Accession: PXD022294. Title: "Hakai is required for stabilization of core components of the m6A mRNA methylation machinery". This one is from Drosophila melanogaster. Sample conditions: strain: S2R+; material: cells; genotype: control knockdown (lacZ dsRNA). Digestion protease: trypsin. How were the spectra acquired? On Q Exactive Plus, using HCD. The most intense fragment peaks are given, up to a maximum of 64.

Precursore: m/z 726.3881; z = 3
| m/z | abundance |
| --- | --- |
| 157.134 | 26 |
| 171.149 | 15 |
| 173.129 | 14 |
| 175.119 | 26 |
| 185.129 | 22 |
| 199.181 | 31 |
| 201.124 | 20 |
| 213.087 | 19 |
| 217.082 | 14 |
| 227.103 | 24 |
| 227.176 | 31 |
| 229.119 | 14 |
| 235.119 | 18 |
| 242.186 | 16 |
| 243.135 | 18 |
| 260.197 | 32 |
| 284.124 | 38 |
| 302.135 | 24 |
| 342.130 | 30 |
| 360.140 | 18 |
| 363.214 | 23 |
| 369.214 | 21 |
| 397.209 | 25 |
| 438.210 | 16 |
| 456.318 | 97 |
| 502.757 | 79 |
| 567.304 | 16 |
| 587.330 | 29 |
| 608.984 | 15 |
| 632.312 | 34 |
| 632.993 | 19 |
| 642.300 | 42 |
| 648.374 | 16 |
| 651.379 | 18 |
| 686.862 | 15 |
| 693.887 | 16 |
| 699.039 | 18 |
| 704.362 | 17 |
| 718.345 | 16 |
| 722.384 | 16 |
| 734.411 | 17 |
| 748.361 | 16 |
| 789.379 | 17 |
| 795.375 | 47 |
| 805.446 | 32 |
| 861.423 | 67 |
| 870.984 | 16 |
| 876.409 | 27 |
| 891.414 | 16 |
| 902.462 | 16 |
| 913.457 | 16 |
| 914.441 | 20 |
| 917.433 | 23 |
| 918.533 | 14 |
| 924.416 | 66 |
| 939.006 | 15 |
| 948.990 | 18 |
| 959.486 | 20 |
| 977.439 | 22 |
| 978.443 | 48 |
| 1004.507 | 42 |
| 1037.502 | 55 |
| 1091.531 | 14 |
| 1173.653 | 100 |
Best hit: TAQHGFPHKPSALAYDPVLK, probability 0.99
PTMs: none; Precursor error: -0.2 ppm; Bond coverage: 10 of 19; Protein's organism: Drosophila melanogaster; Residues the ladder does not order: T1-Q3, G5-F6, P7-H8, P10-A12, Y15-D16, P17-V18, L19-K20
What each peak is:
157.13	int AL-CO
185.13	int AL
213.09	int DP
235.12	int PH
242.19	y2-H2O
260.20	y2
284.12	b3-NH3
363.21	int PHK
369.21	int PSAL
438.21	b4
456.32	y4
502.76	b9++
587.33	y11++
642.30	b6
651.38	y12++
686.86	b13++
722.38	b14++
734.41	y6
805.45	y7
861.42	b16++
876.41	b8
918.53	y8
939.01	y17++
959.49	b18++
1004.51	b9
1173.65	y11
Apparently also in the isolation window: VDSILEYSQNQR (2+), giving y1 175.12, b3 302.14, y5 632.31, y6 795.38, y7 924.42, y8 1037.50